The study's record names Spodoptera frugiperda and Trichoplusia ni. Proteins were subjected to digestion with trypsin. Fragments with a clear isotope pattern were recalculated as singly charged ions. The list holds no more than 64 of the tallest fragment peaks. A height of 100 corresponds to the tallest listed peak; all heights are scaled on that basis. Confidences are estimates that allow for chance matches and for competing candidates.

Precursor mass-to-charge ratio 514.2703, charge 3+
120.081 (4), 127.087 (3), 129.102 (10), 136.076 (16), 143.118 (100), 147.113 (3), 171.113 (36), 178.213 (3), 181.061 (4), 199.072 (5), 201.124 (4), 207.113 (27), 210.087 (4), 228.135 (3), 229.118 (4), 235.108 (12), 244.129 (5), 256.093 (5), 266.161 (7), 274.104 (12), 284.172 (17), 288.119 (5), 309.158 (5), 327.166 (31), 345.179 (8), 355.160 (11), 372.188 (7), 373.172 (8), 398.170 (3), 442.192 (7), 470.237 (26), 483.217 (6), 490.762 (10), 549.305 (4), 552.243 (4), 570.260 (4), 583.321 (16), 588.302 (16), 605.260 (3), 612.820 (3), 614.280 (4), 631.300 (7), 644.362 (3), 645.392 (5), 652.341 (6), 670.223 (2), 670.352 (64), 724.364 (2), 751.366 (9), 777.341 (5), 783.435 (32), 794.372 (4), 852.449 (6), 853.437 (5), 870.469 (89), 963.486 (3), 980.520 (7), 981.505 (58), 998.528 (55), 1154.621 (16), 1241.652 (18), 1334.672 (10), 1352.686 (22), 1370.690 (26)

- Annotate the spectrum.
  y1+ +K at 147.113, y2+ +H at 284.172, y3++ +E at 207.113, y4+ +G at 470.237, y5+ +L at 583.321, y6+ +S at 670.352, y7+ +L at 783.435, y8+ +S at 870.469, y9+ +Q at 998.528, y10++ +V at 549.305, y11+ +G at 1154.621, y12+ +S at 1241.652, y13+ +E at 1370.690, b2+ +AV at 171.113, y1-H2O+ at 129.102, y2-H2O+ at 266.161, y6-H2O+ at 652.341, y6-NH3++ at 327.166, y9-H2O+ at 980.520, y9-NH3+ at 981.505, y9-H2O++ at 490.762, y12-NH3++ at 612.820, y13-H2O+ at 1352.686, b9-H2O+ at 853.437, a2+ at 143.118, int(SL) at 201.124, int(VQ) at 228.135, int(VE) at 229.118, int(SGV) at 244.129, int(ESG-H2O) at 256.093, int(ESG) at 274.104, int(SGVQ) at 372.188, int(VESG) at 373.172

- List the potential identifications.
  AVESGVQSLSLGEHK
ID confidence: almost certain, 99%

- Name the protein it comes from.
  YTH domain-containing family protein 3 isoform X1 (LOC113492823, A0A7E5VDC4, Trichoplusia ni), residues 162 to 176.

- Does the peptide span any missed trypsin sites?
  None.

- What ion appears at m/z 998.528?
  The ion y9+ gives the peak at m/z 998.528; it corresponds to the last 9 residues (QSLSLGEHK), charge 1+.

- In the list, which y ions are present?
  y1, y2, y3, y4, y5, y6, y7, y8, y9, y10, y11, y12 and y13.